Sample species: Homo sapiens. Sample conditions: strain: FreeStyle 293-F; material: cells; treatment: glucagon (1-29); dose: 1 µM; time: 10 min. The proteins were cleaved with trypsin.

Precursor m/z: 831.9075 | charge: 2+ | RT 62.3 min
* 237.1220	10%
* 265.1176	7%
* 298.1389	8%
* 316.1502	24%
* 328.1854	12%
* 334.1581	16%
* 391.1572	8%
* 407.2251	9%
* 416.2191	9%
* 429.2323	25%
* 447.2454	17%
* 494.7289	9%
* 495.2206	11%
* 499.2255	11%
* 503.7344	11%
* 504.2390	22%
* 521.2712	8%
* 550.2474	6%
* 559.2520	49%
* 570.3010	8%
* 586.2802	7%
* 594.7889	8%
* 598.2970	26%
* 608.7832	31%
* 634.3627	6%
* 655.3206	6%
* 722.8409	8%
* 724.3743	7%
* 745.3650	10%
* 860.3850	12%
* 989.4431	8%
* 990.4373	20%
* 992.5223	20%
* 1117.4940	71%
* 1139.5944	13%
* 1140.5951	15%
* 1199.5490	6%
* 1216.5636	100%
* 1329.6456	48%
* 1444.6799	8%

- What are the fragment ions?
  334.1581: y3+ +DSL, 447.2454: y4+ +I, 499.2255: b4+, 598.2970: b5+ +V, 745.3650: b6+ +F, 860.3850: b7+ +D, 989.4431: b8+ +E, 495.2206: b8++, 1117.4940: b9+ +Q, 559.2520: b9++, 1216.5636: b10+ +V, 608.7832: b10++, 1329.6456: b11+ +I, 1444.6799: b12+ +D, 722.8409: b12++, 316.1502: y3-H2O+, 429.2323: y4-H2O+, 550.2474: b9-H2O++, 1199.5490: b10-NH3+, 570.3010: a5+, 328.1854: internal-VID

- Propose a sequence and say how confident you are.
  FVDHVFDEQVIDSL
Estimated confidence: 0.99
Competing matches: -

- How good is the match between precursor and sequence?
  Theory gives m/z 831.9041; the error is then +4.1 ppm.

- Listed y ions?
  y3 and y4.

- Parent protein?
  Dolichyl-diphosphooligosaccharide--protein glycosyltransferase subunit 1 (RPN1, P04843), residues 355 to 368.